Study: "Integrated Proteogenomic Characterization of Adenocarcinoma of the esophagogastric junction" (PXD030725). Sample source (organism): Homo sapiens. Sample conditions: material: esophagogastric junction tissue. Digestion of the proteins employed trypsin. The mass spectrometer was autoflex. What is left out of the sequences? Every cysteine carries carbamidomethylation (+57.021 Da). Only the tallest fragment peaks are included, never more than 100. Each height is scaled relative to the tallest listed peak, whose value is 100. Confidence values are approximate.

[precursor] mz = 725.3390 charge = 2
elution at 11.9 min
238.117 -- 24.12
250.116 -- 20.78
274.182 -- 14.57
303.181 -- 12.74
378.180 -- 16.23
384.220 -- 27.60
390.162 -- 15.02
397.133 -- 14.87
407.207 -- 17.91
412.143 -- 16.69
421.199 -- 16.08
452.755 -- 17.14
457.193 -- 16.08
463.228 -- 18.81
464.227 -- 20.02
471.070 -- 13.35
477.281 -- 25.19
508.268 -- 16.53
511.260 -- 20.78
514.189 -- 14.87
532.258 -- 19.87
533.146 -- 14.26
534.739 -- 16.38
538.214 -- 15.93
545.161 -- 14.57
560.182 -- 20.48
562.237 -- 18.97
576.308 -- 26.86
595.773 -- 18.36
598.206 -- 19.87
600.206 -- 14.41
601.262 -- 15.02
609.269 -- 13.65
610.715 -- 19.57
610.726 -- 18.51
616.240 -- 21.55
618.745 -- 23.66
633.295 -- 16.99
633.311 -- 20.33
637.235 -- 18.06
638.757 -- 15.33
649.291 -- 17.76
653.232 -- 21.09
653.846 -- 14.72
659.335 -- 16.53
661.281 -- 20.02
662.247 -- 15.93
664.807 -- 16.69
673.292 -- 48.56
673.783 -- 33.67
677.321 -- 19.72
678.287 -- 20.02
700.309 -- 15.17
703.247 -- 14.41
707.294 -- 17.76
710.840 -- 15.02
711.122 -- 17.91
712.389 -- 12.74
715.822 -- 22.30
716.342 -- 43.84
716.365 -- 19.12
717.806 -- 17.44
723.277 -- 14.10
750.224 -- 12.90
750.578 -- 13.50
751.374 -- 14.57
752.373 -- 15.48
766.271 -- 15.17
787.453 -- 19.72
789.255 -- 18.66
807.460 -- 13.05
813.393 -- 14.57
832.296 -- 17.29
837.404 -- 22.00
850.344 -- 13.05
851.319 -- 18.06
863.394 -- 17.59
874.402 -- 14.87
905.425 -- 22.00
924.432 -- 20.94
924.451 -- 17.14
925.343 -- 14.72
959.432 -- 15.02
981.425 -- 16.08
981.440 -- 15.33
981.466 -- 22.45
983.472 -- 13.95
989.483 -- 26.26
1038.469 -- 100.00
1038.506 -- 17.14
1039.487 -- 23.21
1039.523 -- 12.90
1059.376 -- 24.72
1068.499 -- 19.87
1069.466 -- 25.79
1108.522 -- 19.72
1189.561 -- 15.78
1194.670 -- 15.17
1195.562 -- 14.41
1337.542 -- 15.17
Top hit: PSAGVGGSSSSLGSGSR
Confidence: favoured, 80%
Also possible: anything else, outside chance, 20%
Observed mass: 1448.663 Da
Peak annotations:
463.228 y5
576.308 y6
837.404 y9
924.432 y10
981.466 y11
1038.469 y12
633.311 y15^2+
874.402 b11
238.117 b3-H2O
716.342 precursor-H2O^2+